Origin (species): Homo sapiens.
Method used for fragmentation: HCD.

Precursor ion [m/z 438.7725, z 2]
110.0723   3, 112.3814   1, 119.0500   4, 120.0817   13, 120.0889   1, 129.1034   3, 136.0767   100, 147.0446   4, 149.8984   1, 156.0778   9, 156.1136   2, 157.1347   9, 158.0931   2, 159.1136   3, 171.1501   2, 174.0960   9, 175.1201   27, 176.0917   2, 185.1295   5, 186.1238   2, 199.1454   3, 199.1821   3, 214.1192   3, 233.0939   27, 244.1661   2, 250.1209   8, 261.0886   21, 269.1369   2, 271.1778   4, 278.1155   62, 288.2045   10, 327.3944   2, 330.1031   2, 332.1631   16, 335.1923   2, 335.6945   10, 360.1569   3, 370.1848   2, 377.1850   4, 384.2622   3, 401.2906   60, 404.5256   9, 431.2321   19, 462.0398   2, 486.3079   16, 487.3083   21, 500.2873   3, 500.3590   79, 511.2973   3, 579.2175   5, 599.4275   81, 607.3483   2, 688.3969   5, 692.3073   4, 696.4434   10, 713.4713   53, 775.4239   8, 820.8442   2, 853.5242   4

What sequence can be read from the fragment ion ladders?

Given a precursor m/z of 438.7725 and a charge of 2+, the neutral mass equals 875.530 Da.

For the y series, read from the C-terminus and start from water plus a proton (19.018):
y1 175.1201: +156.1023 = R
y2 288.2045: +113.0844 = L/I
y3 401.2906: +113.0861 = L/I
y4 500.3590: +99.0684 = V
y5 599.4275: +99.0685 = V
y6 713.4713: +114.0438 = N
Intact peptide (MH+) less the final y ion: 163.07 = Y

Take a proton (1.007) as the start and read the b series from the N-terminus:
b2 278.1155: +277.1082 = a gap (could be N + Y, in either order)
b3 377.1850: +99.0695 = V

With a calculated mass of 875.523 Da, YNVVLLR is the matched peptide. The ladders do not distinguish L from I.

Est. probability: 99%
Peak assignments: Imm-Y 136.0767, y1-NH3 158.0931, VV-CO internal 171.1501, y1 175.1201, NV-CO internal 186.1238, VV internal 199.1454, NV internal 214.1192, a2 250.1209, b2-NH3 261.0886, y2-NH3 271.1778, b2 278.1155, y2 288.2045, b3-NH3 360.1569, b3 377.1850, y3-NH3 384.2622, y3 401.2906, y4 500.3590, y5 599.4275, y6-NH3 696.4434, y6 713.4713